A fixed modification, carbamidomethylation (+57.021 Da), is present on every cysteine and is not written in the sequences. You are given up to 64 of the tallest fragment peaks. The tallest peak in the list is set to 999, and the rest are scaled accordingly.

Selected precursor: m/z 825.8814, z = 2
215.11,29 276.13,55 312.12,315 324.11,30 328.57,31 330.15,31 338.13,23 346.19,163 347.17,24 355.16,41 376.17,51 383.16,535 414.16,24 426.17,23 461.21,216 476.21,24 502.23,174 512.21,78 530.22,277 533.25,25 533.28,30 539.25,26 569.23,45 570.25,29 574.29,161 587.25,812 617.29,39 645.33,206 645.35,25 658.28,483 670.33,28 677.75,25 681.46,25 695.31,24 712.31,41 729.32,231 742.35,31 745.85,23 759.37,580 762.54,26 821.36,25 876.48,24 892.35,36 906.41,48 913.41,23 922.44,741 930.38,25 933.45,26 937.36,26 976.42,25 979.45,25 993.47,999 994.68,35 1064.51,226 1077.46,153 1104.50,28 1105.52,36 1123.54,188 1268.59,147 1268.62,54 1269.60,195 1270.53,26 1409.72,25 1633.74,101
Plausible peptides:
#1 (pyro)-QAEAFGAAYNAIDGNR, 99%
Formula: C71H103N21O25 | Explained intensity: 83% | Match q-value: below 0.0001 | Protein: Si:ch211-215k15.4 (LOC116036022, A0A8C9XYE3) | Observed mass: 1649.748 Da
Peak labels: 276.13 -> int(AFG), 312.12 -> b3, 346.19 -> y3, 347.17 -> int(AFGA), 383.16 -> b4, 461.21 -> y4, 502.23 -> a5, 512.21 -> b5-H2O, 530.22 -> b5, 569.23 -> b6-H2O, 574.29 -> y5, 587.25 -> b6, 645.33 -> y6, 658.28 -> b7, 670.33 -> y13++, 729.32 -> b8, 742.35 -> y7-NH3, 759.37 -> y7, 922.44 -> y8, 993.47 -> y9, 1064.51 -> y10, 1077.46 -> b11, 1104.50 -> y11-NH3, 1268.59 -> y12, 1269.60 -> y12 iso1

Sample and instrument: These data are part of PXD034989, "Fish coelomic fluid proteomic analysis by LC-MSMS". The protease here was trypsin. Recorded on timsTOF Pro.